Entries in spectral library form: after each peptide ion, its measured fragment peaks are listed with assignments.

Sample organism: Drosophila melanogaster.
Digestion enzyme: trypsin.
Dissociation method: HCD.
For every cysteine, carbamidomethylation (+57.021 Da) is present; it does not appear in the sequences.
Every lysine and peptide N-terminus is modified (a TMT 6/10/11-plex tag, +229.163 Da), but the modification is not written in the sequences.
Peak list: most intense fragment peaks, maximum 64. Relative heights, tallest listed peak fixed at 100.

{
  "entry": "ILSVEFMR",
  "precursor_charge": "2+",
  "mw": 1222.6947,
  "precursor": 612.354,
  "mz_values": [110.072, 112.087, 115.087, 116.071, 120.078, 120.081, 136.076, 143.118, 157.134, 158.093, 159.077, 159.092, 159.113, 173.150, 174.070, 175.119, 176.160, 185.128, 186.153, 187.108, 188.160, 197.129, 201.124, 203.119, 212.103, 227.861, 229.118, 230.171, 248.181, 251.121, 289.133, 306.160, 315.260, 316.150, 343.255, 365.208, 376.276, 429.234, 436.201, 453.229, 456.340, 473.329, 488.258, 525.361, 543.371, 582.270, 587.327, 614.442, 624.431, 642.440, 681.339, 743.487, 768.370, 771.483, 799.404, 881.457, 890.553, 918.553, 994.537, 1048.552, 1051.562, 1065.579, 1068.589, 1069.585],
  "intensity_values": [38, 13, 10, 9, 4, 75, 25, 4, 6, 16, 4, 7, 4, 6, 7, 69, 4, 6, 4, 9, 8, 5, 11, 6, 5, 5, 7, 100, 11, 6, 18, 6, 30, 8, 31, 19, 9, 7, 8, 22, 20, 6, 6, 10, 40, 4, 4, 7, 10, 22, 5, 10, 16, 63, 9, 31, 5, 12, 8, 5, 4, 55, 28, 33],
  "annotation": ["", "Imm-R-NH3", "", "", "", "Imm-F", "", "", "", "y1-NH3", "", "", "SV-CO internal", "", "", "y1", "", "", "", "SV internal", "", "", "LS internal", "", "", "", "VE internal", "cleaved tag", "", "", "y2-NH3", "y2", "a1", "SVE internal", "b1", "", "", "LSVE internal", "y3-NH3", "y3", "b2", "", "", "b3-H2O", "b3", "y4", "", "a4", "b4-H2O", "b4", "y5", "a5", "y6", "b5", "", "y7", "a6", "b6", "", "", "", "", "", ""]
}
Certainty: 99%